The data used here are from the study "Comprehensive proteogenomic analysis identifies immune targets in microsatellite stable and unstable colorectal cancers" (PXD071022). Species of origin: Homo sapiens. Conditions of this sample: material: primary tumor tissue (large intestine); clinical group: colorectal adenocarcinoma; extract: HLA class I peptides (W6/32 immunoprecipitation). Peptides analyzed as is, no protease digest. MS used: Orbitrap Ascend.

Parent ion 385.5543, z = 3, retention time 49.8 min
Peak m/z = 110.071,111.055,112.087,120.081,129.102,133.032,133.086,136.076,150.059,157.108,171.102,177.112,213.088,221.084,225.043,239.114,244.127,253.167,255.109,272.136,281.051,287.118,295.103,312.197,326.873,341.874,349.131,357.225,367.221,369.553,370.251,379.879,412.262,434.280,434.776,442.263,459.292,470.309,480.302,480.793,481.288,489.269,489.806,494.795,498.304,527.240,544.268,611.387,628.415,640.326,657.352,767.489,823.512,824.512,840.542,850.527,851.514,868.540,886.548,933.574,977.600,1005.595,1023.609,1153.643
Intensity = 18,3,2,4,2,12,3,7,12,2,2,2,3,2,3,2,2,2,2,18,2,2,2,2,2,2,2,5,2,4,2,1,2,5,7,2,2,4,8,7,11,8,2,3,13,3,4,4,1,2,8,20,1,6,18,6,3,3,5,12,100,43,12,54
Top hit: RDLLIRTHM
Probability correct: 0.99
Chemical formula: C49H87N17O13S
Monoisotopic mass: 1153.6390 Da
Mass error: +1.8 ppm
Matched intensity: 59%
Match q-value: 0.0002
From protein: Septin-9 (SEPTIN9, Q9UHD8)
Protein positions: 537-545
Precursor neutral mass: 1153.641 Da
Order taken from the database: R1-D2
Labelled peaks: 110.071 H immonium; 112.087 R-NH3 immonium; 150.059 y1; 255.109 b2-NH3; 272.136 b2; 287.118 y2; 357.225 a3; 379.879 precursor-NH3^3+; 434.776 b7^2+; 442.263 y7^2+; 470.309 a4; 498.304 b4; 527.240 y4-NH3; 544.268 y4; 611.387 b5; 640.326 y5-NH3; 657.352 y5; 767.489 b6; 840.542 a7; 850.527 b7-H2O; 851.514 b7-NH3; 868.540 b7; 977.600 a8; 1005.595 b8